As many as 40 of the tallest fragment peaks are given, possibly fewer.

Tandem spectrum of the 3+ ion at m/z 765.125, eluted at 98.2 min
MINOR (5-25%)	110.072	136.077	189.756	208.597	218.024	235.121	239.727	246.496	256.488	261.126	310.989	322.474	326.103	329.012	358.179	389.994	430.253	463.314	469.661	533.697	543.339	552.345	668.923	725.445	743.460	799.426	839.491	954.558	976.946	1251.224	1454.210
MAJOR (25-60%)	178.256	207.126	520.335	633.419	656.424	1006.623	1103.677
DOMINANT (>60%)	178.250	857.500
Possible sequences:
1) [TMT6plex]-EALLSNPHVPPYLLGSK[TMT6plex] (0.99)
PTMs: a TMT 6/10/11-plex tag on the N-terminus and a TMT 6/10/11-plex tag on K17
Calculated monoisotopic mass: 2292.3247 Da
Matched intensity: 56%
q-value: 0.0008
From protein: Tetratricopeptide TPR_2 repeat protein (Dhaf_3919, B8FSE6)
Protein positions: 432-448
Protein's organism: Desulfitobacterium hafniense
Residues the ladder does not order: E1-A2, H8-V9, P11-L13, S16-K17
Matched peaks: 463.31 y2 | 520.34 y3 | 633.42 y4 | 1006.62 y7 | 1103.68 y8 | 552.35 y8²⁺ | 430.25 b2 | 543.34 b3 | 656.42 b4 | 743.46 b5 | 857.50 b6 | 954.56 b7 | 725.45 b5-H2O | 839.49 b6-H2O | 207.13 int(PH-CO) | 235.12 int(PH) | 261.13 int(PY) | 358.18 int(PPY) | 110.07 Imm-H | 136.08 Imm-Y

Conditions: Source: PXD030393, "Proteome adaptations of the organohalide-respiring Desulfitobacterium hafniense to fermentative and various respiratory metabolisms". The sample originates from Desulfitobacterium hafniense DCB-2. Conditions of this sample: strain: DCB-2; material: cells; extract: OFF-Gel peptide fraction; fraction: 09. Proteins were digested with trypsin. Tandem mass spectra were obtained on Orbitrap Fusion Lumos by means of HCD fragmentation.